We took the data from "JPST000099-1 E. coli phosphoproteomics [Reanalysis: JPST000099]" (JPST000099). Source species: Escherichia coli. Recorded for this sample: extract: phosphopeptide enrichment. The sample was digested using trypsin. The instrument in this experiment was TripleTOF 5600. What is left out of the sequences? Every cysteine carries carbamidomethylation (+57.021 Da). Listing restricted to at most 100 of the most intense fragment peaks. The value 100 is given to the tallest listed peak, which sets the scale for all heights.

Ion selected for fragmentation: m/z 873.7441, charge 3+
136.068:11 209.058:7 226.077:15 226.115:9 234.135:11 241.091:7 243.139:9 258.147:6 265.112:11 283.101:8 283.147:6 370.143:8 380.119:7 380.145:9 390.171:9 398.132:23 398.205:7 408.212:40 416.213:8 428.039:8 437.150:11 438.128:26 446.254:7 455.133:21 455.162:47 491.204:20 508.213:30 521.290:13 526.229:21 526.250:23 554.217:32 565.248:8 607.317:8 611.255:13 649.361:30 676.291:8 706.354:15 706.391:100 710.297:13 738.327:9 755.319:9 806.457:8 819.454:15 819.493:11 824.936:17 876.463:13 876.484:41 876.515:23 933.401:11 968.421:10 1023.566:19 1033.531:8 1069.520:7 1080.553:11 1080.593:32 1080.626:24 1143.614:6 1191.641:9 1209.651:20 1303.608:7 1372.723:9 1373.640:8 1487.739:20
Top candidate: [Gln->pyro-Glu]-QNGDGVGGSITYDYEGFGIGGAISSSK
Match probability: 90%
Other candidates: n/a
Molecular formula: C113H167N29O43; Monoisotopic mass: 2618.1773 Da; Error: +12.7 ppm; Bond coverage: 10 of 26; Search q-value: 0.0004; Protein's organism: Escherichia coli; Order not fixed by the main ion series: Q1-G3, G5-V6, G7-E15, I19-G20, G21-A22, S24-K27
Peak assignments:
y10	876.484
y4	408.212
b6	554.217
y7	649.361
b5-17	438.128
b4	398.132
a6	526.229
y11	1023.566
y9	819.454
y5	521.290
y12	1080.553
b5-18	437.150
int TYD	380.145
b3	283.101
b2-17	209.058
b4-18	380.119
int GSI	258.147